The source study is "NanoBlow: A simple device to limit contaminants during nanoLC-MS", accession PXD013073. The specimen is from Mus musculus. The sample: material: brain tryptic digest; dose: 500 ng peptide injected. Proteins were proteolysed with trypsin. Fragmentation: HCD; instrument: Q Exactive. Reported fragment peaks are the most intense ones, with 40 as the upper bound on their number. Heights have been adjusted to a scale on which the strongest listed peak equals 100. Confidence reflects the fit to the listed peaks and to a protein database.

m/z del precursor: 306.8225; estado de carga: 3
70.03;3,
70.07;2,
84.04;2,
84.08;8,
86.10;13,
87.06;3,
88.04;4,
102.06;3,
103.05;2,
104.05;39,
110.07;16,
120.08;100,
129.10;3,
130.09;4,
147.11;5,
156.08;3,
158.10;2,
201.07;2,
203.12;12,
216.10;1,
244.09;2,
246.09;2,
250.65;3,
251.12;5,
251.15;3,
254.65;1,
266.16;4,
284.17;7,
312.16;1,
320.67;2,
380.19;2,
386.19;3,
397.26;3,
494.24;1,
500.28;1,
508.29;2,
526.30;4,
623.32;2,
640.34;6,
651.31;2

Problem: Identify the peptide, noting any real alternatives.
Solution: FMNELHK
ID confidence: very strong, 99%
Not ruled out: -

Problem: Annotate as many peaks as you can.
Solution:
  147.11 y1
  284.17 y2
  397.26 y3
  526.30 y4
  640.34 y5
  320.67 y5^2
  386.19 y6^2
  129.10 y1-H2O
  130.09 y1-NH3
  266.16 y2-H2O
  508.29 y4-H2O
  254.65 y4-H2O^2
  623.32 y5-NH3
  312.16 y5-NH3^2
  251.12 a2
  216.10 int. NE-CO
  244.09 int. NE
  246.09 int. MN
  251.15 int. LH
  380.19 int. ELH
  494.24 int. NELH
  84.04 imm E-H2O
  84.08 imm K-NH3
  86.10 imm L/I
  87.06 imm N
  102.06 imm E
  104.05 imm M
  110.07 imm H
  120.08 imm F